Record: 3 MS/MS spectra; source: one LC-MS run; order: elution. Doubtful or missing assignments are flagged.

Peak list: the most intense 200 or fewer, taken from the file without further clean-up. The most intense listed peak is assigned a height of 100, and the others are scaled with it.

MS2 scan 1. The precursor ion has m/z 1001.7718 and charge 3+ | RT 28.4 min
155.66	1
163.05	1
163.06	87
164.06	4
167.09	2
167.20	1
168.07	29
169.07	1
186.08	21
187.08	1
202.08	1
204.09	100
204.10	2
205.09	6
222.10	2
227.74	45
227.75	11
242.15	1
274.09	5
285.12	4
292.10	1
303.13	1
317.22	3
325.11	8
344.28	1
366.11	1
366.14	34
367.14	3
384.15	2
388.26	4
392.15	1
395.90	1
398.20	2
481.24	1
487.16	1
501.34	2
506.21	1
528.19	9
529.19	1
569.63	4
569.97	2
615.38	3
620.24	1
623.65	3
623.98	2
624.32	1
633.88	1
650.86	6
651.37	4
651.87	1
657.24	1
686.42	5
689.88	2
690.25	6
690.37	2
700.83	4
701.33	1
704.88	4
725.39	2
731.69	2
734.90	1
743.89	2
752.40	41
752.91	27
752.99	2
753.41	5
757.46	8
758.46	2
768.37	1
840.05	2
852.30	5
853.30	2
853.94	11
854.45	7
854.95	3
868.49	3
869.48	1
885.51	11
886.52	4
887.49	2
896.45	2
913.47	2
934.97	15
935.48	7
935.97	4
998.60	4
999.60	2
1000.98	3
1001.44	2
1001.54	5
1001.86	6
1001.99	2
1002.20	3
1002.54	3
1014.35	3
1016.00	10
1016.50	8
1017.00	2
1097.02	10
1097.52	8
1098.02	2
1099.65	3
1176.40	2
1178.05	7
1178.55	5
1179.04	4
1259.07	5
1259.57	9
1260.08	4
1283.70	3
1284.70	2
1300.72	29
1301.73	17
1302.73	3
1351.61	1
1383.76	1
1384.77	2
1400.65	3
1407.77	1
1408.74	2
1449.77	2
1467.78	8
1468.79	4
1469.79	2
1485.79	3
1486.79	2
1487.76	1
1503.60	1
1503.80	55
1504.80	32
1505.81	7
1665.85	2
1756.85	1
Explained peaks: ox HexNAc-2H2O = 168.07 | ox HexNAc-2H2O isotope = 169.07 | ox HexNAc-H2O = 186.08 | ox HexNAc-H2O isotope = 187.08 | b2 = 202.08 | ox HexNAc = 204.09 | ox HexNAc isotope = 205.09 | internal IQ = 242.15 | b3-H2O = 285.12 | b3 = 303.13 | y3 = 317.22 | ox HexHexNAc = 366.14 | ox HexHexNAc isotope = 367.14 | y4 = 388.26 | b4-H2O = 398.20 | y5 = 501.34 | ox Hex2HexNAc = 528.19 | ox Hex2HexNAc isotope = 529.19 | Y2+++ = 569.63 | Y2+++ isotope = 569.97 | y6 = 615.38 | Y3+++ = 623.65 | Y3+++ isotope = 623.98 | Y3+++ 2nd isotope = 624.32 | Y0++ = 650.86 | Y0++ isotope = 651.37 | Y0++ 2nd isotope = 651.87 | y7 = 686.42 | Y5+++ = 731.69 | Y1++ = 752.40 | Y1++ isotope = 752.91 | Y1++ 2nd isotope = 753.41 | y8 = 757.46 | y8 isotope = 758.46 | Y2++ = 853.94 | Y2++ isotope = 854.45 | Y2++ 2nd isotope = 854.95 | y9-NH3 = 868.49 | y9 = 885.51 | y9 isotope = 886.52 | b9-NH3 = 896.45 | b9 = 913.47 | Y3++ = 934.97 | Y3++ isotope = 935.48 | y10 = 998.60 | y10 isotope = 999.60 | Y4++ = 1016.00 | Y4++ isotope = 1016.50 | Y4++ 2nd isotope = 1017.00 | Y5++ = 1097.02 | Y5++ isotope = 1097.52 | Y5++ 2nd isotope = 1098.02 | y11 = 1099.65 | Y0 = 1300.72 | Y0 isotope = 1301.73 | Y0 2nd isotope = 1302.73 | Y1 = 1503.80 | Y1 isotope = 1504.80 | Y1 2nd isotope = 1505.81
Best candidate: NSTIQAANLAGLK with an N-glycan of about 1703 Da, composition not settled - high
Precursor neutral mass: 3002.294 Da

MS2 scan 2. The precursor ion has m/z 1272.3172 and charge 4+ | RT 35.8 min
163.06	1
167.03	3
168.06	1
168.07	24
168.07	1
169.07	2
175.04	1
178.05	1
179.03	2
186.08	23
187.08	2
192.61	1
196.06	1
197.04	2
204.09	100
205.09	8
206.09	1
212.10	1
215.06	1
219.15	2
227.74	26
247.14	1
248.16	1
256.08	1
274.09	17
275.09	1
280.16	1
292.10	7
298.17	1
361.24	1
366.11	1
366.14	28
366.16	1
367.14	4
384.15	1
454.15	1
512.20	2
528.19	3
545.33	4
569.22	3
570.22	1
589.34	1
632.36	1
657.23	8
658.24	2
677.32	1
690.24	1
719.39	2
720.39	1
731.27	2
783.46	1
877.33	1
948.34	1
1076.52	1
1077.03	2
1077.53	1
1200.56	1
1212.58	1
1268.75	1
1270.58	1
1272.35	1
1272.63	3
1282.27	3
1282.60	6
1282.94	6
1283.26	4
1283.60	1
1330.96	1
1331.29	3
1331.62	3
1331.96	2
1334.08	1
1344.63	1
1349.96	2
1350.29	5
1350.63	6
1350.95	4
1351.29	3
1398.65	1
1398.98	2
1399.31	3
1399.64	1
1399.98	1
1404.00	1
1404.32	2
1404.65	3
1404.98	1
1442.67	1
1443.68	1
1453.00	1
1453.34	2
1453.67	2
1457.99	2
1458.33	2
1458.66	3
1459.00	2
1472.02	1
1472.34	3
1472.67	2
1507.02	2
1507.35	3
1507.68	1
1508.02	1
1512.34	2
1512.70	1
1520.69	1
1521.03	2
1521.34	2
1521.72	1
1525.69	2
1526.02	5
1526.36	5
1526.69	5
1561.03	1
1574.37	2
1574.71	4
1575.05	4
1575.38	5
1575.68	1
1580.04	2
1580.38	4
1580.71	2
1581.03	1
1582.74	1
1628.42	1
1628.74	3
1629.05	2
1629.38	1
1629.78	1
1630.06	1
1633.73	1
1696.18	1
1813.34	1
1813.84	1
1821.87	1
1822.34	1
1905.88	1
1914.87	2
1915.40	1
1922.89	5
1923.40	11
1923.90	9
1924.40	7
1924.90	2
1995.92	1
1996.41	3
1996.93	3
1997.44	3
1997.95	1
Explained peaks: no ion series assigned
Best candidate: not identified
Precursor neutral mass: 5085.240 Da

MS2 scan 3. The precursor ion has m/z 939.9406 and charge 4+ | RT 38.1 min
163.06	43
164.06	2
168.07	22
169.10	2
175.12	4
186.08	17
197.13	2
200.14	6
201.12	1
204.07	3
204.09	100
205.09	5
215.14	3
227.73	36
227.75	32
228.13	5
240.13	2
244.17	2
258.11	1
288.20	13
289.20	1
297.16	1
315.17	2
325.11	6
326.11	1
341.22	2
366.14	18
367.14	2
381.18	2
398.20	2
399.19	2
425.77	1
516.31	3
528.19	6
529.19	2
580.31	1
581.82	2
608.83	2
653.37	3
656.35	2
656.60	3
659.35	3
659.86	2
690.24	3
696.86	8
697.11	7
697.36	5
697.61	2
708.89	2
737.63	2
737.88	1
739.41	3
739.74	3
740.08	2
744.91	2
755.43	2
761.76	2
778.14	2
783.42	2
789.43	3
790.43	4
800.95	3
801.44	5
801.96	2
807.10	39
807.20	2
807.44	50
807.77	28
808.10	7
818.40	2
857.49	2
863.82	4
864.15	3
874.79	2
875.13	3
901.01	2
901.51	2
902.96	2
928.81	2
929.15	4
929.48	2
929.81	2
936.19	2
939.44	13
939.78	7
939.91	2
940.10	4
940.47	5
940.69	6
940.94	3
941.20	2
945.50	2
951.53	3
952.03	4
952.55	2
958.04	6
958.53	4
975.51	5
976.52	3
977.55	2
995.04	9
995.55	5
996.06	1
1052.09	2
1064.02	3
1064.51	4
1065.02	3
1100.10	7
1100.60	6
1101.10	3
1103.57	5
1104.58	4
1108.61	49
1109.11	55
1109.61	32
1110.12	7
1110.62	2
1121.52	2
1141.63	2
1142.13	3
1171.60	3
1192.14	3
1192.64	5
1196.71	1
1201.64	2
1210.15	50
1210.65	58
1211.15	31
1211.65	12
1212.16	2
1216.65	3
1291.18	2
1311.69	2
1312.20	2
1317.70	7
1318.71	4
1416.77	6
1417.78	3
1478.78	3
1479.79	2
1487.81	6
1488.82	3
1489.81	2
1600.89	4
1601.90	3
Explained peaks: ox HexNAc-2H2O = 168.07 | y1 = 175.12 | ox HexNAc-H2O = 186.08 | internal TI-H2O = 197.13 | a2 = 200.14 | internal LS = 201.12 | ox HexNAc = 204.09 | ox HexNAc isotope = 205.09 | internal TI = 215.14 | b2 = 228.13 | y2 = 288.20 | y2 isotope = 289.20 | b3-H2O = 297.16 | b3 = 315.17 | ox HexHexNAc = 366.14 | ox HexHexNAc isotope = 367.14 | b4-H2O = 398.20 | b4-NH3 = 399.19 | y4 = 516.31 | ox Hex2HexNAc = 528.19 | ox Hex2HexNAc isotope = 529.19 | y11++ = 608.83 | y5 = 653.37 | Y2++++ = 656.35 | Y2++++ isotope = 656.60 | y12++ = 659.35 | y12++ isotope = 659.86 | Y3++++ = 696.86 | Y3++++ isotope = 697.11 | Y3++++ 2nd isotope = 697.36 | Y3++++ 3rd isotope = 697.61 | y13++ = 708.89 | Y0+++ = 739.41 | Y0+++ isotope = 739.74 | Y0+++ 2nd isotope = 740.08 | b8-NH3 = 783.42 | y6 = 790.43 | y15++ = 800.95 | Y1+++ = 807.10 | Y1+++ isotope = 807.44 | Y1+++ 2nd isotope = 807.77 | Y1+++ 3rd isotope = 808.10 | y16++ = 857.49 | Y2+++ = 874.79 | Y2+++ isotope = 875.13 | y17++ = 901.01 | y17++ isotope = 901.51 | Y3+++ = 928.81 | Y3+++ isotope = 929.15 | Y3+++ 2nd isotope = 929.48 | Y3+++ 3rd isotope = 929.81 | y18++ = 951.53 | y18++ isotope = 952.03 | y9 = 975.51 | y9 isotope = 976.52 | y19++ = 995.04 | y19++ isotope = 995.55 | y10 = 1103.57 | Y0++ = 1108.61 | Y0++ isotope = 1109.11 | Y0++ 2nd isotope = 1109.61 | Y0++ 3rd isotope = 1110.12 | Y1++ = 1210.15 | Y1++ isotope = 1210.65 | Y1++ 2nd isotope = 1211.15 | Y1++ 3rd isotope = 1211.65 | y11 = 1216.65 | Y2++ = 1311.69 | Y2++ isotope = 1312.20 | y12 = 1317.70 | y12 isotope = 1318.71 | y13 = 1416.77 | y13 isotope = 1417.78 | y14 = 1487.81 | y14 isotope = 1488.82 | y14 2nd isotope = 1489.81 | y15 = 1600.89 | y15 isotope = 1601.90
Best candidate: N[+1540.5285]LSTSIIAVTIQGGAHHLDLR - high
Molecular formula: C154H258N32O75 | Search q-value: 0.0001 | Precursor neutral mass: 3755.733 Da

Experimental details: Protease for the digest: trypsin. Fragmentation used: HCD.